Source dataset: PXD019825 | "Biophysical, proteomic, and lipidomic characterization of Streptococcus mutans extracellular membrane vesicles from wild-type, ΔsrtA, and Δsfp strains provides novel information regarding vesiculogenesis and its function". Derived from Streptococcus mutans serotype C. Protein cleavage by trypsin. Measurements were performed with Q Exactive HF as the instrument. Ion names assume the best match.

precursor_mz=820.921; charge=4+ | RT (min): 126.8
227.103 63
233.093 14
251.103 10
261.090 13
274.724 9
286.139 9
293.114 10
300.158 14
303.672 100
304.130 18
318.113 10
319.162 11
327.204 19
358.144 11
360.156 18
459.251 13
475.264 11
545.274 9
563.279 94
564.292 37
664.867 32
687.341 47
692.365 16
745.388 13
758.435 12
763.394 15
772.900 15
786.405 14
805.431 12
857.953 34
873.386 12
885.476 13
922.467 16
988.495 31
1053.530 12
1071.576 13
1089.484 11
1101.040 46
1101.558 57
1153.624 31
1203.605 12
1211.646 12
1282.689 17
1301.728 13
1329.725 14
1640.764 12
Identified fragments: [(319.162, "y3 +DGK"), (563.279, "y5 +PF"), (1071.576, "y10"), (664.867, "y12++ +TR"), (772.900, "y14++ +TD"), (857.953, "y16++ +GL"), (922.467, "y17++ +E"), (1101.040, "y20++ +PEM"), (251.103, "b2 +YS"), (692.365, "b7"), (763.394, "b8 +A"), (545.274, "y5-H2O"), (233.093, "b2-H2O"), (304.130, "b3-H2O"), (745.388, "b8-H2O"), (358.144, "int(PEM)"), (360.156, "int(PFD)")]
Assignment: YSAILGSAIGFPEMEGLTDTRPLANLPFDGK
Assignment confidence: high
Not ruled out: n/a
Modified residues: none; Monoisotopic mass: 3279.6486 Da; Cleavages seen: 11 of 30; Protein: Glucose-1-phosphate adenylyltransferase subunit GlgD (glgD, A0AAX1K3I5); Protein positions: 6-36; Species: Streptococcus mutans; Precursor neutral mass: 3279.655 Da; Residues the ladder does not order: Y1-S2, A3-S7, I9-F11, P12-M14, G16-L17, T18-D19, T20-R21, P22-L26, P27-F28, D29-K31